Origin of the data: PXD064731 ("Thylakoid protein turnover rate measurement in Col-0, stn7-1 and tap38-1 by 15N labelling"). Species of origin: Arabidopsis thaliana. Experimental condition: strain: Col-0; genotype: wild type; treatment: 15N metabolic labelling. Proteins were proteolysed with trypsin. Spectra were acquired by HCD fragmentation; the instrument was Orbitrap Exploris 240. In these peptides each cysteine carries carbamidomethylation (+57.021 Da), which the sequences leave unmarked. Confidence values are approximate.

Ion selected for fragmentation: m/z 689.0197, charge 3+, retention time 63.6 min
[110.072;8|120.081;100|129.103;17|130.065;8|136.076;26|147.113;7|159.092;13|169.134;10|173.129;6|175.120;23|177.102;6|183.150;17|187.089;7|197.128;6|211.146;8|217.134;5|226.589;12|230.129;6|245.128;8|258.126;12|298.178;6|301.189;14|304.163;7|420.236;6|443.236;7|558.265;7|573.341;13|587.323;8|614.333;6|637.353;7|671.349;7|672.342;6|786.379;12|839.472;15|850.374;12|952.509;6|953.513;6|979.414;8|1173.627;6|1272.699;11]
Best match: KIPFVPISGFEGDNM(+15.99)IER
Confidence: probable
Mods: oxidation on M15 | Molecular formula: C93H145N23O28S | Error: +1.1 ppm | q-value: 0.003 | Termini: one end was not made by the enzyme
Fragment assignments:
[110.072;8 n/a|120.081;100 imm. F|129.103;17 n/a|130.065;8 n/a|136.076;26 n/a|147.113;7 n/a|159.092;13 n/a|169.134;10 n/a|173.129;6 n/a|175.120;23 y1|177.102;6 n/a|183.150;17 n/a|187.089;7 n/a|197.128;6 n/a|211.146;8 n/a|217.134;5 n/a|226.589;12 n/a|230.129;6 n/a|245.128;8 n/a|258.126;12 n/a|298.178;6 internal PIS|301.189;14 n/a|304.163;7 y2|420.236;6 n/a|443.236;7 n/a|558.265;7 n/a|573.341;13 n/a|587.323;8 n/a|614.333;6 n/a|637.353;7 n/a|671.349;7 n/a|672.342;6 n/a|786.379;12 y7-CH4SO|839.472;15 n/a|850.374;12 y7|952.509;6 n/a|953.513;6 n/a|979.414;8 y8|1173.627;6 n/a|1272.699;11 b12]